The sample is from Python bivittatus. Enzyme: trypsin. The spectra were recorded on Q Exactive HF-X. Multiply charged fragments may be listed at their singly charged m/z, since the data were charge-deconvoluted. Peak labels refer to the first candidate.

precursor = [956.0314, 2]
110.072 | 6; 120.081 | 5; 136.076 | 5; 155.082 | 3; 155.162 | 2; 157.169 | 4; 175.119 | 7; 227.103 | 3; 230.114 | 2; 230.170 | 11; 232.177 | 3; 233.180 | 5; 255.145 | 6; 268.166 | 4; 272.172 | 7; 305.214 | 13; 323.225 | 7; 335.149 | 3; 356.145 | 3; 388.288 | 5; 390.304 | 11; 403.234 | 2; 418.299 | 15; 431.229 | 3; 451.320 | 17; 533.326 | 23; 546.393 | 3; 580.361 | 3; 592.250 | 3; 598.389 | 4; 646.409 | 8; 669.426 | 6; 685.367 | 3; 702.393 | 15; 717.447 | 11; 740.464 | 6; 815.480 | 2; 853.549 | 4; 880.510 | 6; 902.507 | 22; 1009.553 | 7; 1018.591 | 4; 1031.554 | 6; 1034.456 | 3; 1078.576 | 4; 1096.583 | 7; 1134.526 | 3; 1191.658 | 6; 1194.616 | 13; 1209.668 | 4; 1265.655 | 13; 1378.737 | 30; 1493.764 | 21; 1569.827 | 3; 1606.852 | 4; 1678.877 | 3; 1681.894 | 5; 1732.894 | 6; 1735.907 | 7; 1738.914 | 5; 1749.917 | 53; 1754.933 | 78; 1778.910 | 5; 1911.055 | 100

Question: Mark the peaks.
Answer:
* 175.119 = y1
* 272.172 = y2
* 702.393 = y6
* 815.480 = y7
* 902.507 = y8
* 1031.554 = y9
* 1194.616 = y10
* 1265.655 = y11
* 1378.737 = y12
* 1493.764 = y13
* 418.299 = b1
* 533.326 = b2
* 646.409 = b3
* 717.447 = b4
* 880.510 = b5
* 1009.553 = b6
* 1096.583 = b7
* 1209.668 = b8
* 255.145 = y2-NH3
* 685.367 = y6-NH3
* 1078.576 = b7-H2O
* 1191.658 = b8-H2O
* 390.304 = a1
* 1911.055 = precursor
* 268.166 = int(LPG)
* 431.229 = int(PGLY)
* 136.076 = immonium Y
* 305.214 = tag ion

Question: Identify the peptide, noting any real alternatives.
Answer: [+304.2071]-IDLAYESLPGLYPR [0.99]

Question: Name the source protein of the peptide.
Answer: Uncharacterized protein C10orf71 homolog (CUNH10orf71, A0A9F2RCD7), residues 214 to 227.

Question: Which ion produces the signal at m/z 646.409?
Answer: At m/z 646.409: b3, corresponding to the first 3 residues (IDL), charge 1+.

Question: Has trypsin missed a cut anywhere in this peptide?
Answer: No missed cleavages.